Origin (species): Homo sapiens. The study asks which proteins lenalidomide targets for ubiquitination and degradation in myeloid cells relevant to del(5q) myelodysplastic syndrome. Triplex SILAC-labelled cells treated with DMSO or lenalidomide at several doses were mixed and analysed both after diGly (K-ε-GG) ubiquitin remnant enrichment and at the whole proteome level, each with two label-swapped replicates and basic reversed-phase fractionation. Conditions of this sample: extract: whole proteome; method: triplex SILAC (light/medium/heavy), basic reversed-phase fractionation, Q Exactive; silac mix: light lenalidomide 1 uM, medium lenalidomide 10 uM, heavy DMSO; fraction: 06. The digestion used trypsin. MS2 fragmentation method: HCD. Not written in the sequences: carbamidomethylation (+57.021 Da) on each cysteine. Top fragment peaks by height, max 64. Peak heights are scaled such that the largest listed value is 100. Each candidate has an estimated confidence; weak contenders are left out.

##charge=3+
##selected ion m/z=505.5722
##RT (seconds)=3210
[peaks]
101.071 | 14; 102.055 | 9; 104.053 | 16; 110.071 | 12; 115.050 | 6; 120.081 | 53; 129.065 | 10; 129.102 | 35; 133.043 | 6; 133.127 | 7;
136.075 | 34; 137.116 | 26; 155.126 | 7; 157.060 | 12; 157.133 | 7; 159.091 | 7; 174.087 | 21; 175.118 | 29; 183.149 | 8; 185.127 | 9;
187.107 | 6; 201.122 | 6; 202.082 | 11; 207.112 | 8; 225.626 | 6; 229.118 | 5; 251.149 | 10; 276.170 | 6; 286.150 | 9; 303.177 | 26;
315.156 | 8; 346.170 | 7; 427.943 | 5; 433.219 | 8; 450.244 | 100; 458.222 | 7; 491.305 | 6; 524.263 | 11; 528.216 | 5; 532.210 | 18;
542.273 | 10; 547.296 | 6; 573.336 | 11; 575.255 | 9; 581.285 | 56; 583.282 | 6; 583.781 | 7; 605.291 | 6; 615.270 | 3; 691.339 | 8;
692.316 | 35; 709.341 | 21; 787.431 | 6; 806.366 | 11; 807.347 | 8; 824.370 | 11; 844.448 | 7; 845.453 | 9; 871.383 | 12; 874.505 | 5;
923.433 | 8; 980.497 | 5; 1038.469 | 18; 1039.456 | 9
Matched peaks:
- 175.12: y1 +R
- 303.18: y2 +Q
- 450.24: y3 +F
- 225.63: y3++
- 581.29: y4 +M
- 709.34: y5 +Q
- 824.37: y6 +D
- 923.43: y7 +V
- 1038.47: y8 +D
- 583.78: y9++ +K
- 202.08: b2 +NS
- 691.34: b6
- 346.17: b6++
- 806.37: b7 +D
- 286.15: y2-NH3
- 433.22: y3-NH3
- 692.32: y5-NH3
- 807.35: y6-NH3
- 174.09: a2
- 276.17: int(FK)
- 458.22: int(KDVD)
- 101.07: imm. Q
- 104.05: imm. M
- 120.08: imm. F
Possible identities:
* NSFKDVDQMFQR	99%
Matched intensity: 56%
Species: Homo sapiens
Neutral mass: 1513.695 Da
Residues whose order the peaks leave open: N1-S2